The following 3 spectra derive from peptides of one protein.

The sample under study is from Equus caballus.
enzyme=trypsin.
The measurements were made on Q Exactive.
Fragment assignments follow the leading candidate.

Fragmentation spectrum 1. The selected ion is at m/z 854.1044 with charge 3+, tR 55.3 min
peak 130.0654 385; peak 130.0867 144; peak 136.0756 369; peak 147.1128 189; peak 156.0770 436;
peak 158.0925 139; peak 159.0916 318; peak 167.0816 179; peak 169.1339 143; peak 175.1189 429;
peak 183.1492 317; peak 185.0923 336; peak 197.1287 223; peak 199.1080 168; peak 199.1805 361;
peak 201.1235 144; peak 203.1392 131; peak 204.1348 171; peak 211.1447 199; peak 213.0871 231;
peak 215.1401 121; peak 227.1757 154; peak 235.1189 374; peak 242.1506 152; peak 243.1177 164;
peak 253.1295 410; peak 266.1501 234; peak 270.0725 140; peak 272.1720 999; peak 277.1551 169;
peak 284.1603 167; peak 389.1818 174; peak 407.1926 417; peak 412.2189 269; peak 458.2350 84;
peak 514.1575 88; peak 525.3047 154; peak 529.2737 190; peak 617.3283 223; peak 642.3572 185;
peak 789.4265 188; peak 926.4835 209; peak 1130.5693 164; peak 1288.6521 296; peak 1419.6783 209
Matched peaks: 175.1189 is y1 | 272.1720 is y2 | 458.2350 is y4 | 529.2737 is y5 | 642.3572 is y6 | 789.4265 is y7 | 926.4835 is y8 | 1130.5693 is y10 | 1288.6521 is y12 | 1419.6783 is y13 | 407.1926 is b3 | 617.3283 is b5 | 158.0925 is y1-NH3 | 389.1818 is b3-H2O | 242.1506 is LAG internal | 266.1501 is PSV-H2O internal | 284.1603 is PSV internal | 412.2189 is PSVQ internal | 525.3047 is PSVQL internal | 136.0756 is imm Y
Call: KYDPIPSVQLMGTGFHFLAGEPR
Certainty: 99%

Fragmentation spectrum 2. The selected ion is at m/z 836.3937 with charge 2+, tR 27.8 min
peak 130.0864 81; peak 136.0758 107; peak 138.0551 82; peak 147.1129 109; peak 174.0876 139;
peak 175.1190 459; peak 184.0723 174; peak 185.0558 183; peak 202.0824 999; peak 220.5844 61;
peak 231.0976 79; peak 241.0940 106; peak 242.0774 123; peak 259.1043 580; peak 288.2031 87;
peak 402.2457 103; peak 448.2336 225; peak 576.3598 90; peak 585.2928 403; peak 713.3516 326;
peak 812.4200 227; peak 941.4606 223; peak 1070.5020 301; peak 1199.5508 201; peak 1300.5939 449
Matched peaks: 175.1190 is y1 | 288.2031 is y2 | 448.2336 is y3 | 585.2928 is y4 | 713.3516 is y5 | 812.4200 is y6 | 941.4606 is y7 | 1070.5020 is y8 | 1199.5508 is y9 | 1300.5939 is y10 | 202.0824 is b2 | 259.1043 is b3 | 184.0723 is b2-H2O | 185.0558 is b2-NH3 | 241.0940 is b3-H2O | 242.0774 is b3-NH3 | 174.0876 is a2 | 231.0976 is TE internal
Call: NSGLTEEEVQHC(+57.02)IR
Certainty: 99%

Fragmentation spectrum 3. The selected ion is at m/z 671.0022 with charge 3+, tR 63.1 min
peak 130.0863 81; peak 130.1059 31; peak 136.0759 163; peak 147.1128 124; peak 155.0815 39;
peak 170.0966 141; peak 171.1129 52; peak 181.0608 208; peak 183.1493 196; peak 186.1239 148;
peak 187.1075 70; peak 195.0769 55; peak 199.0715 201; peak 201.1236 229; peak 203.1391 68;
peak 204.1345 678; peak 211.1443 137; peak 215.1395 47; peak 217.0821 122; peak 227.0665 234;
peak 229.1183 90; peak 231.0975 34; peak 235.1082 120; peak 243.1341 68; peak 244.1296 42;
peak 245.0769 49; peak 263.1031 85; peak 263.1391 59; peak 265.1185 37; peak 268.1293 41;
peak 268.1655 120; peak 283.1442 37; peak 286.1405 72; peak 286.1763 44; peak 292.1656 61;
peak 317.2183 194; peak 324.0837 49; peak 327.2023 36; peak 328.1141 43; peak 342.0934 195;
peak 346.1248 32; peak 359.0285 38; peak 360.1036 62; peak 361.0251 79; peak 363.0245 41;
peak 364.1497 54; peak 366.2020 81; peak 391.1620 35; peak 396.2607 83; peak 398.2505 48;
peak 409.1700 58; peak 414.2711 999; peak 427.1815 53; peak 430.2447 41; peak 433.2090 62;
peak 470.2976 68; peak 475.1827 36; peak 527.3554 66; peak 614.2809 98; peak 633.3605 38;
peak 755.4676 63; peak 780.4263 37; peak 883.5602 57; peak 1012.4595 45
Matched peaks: 147.1128 is y1 | 204.1345 is y2 | 317.2183 is y3 | 414.2711 is y4 | 527.3554 is y5 | 755.4676 is y7 | 883.5602 is y8 | 245.0769 is b2 | 360.1036 is b3 | 130.0863 is y1-NH3 | 186.1239 is y2-H2O | 187.1075 is y2-NH3 | 396.2607 is y4-H2O | 227.0665 is b2-H2O | 342.0934 is b3-H2O | 217.0821 is a2 | 171.1129 is LG internal | 183.1493 is IP-CO internal | 201.1236 is DL-CO internal | 211.1443 is IP internal | 215.1395 is LE-CO internal | 229.1183 is DL internal | 231.0975 is ET internal | 235.1082 is DF-CO internal | 243.1341 is LE internal | 244.1296 is KD internal | 263.1031 is DF internal | 268.1655 is PLG internal | 292.1656 is YK internal | 328.1141 is ETD-H2O internal | 346.1248 is ETD internal | 364.1497 is TDF internal | 470.2976 is KDLI internal | 136.0759 is imm Y
Call: EDDLETDFYKDLIPLGK
Certainty: 99%

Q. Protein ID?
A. Complement component C6 (C6, A0A5F5PZ48).

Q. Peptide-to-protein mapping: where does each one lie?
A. KYDPIPSVQLMGTGFHFLAGEPR (203-225), EDDLETDFYKDLIPLGK (267-283), NSGLTEEEVQHCIR (408-421).

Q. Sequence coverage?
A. Covered: 54 of 954 residues = 6%.